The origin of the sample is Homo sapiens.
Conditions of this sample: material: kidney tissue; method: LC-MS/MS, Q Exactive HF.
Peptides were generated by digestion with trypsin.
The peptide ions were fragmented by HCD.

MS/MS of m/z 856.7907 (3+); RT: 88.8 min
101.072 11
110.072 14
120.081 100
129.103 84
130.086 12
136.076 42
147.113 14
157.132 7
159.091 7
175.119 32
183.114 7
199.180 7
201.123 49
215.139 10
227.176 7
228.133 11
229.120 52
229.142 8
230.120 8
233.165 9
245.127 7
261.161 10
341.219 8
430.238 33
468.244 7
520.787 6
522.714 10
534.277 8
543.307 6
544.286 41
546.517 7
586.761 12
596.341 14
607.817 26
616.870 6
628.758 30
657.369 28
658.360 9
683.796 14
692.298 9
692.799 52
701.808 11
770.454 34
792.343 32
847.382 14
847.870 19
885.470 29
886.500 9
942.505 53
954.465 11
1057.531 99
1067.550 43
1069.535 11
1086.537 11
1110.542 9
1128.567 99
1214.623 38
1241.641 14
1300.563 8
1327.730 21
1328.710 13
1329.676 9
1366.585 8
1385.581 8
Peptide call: KPLQEPC[Carbamidomethyl]TIFLIAN[Deamidated]GDLINPASR - 0.99
Modifications: carbamidomethylation on C7 and deamidation on N14 | Formula: C114H186N30O35S | Theoretical neutral mass: 2567.3418 Da | Mass error: +3.3 ppm | Protein match: Doublecortin domain-containing protein 2 (DCDC2, Q9UHG0) | Protein's organism: Homo sapiens | Neutral mass: 2567.350 Da
What each peak is: immonium F = 120.081, y10+ = 1057.531, y11+ = 1128.567, y9+ = 942.505, int(DL) = 229.120, int(DL-CO) = 201.123, b9+ = 1067.550, y5+ = 544.286, b10+ = 1214.623, y7+ = 770.454, y4+ = 430.238, y1+ = 175.119, y8+ = 885.470, y6+ = 657.369, b10++ = 607.817, y12+ = 1241.641, b5+ = 596.341, immonium Q = 101.072, b8+ = 954.465, int(IN) = 228.133, int(TI) = 215.139, int(IF) = 261.161, y11-H2O+ = 1110.542, int(IF-CO) = 233.165, b9++ = 534.277, int(DL) isotope = 230.120, int(LIN) = 341.219, int(LI-CO) = 199.180, int(PLQE) = 468.244, y2-NH3+ = 245.127, int(LI) = 227.176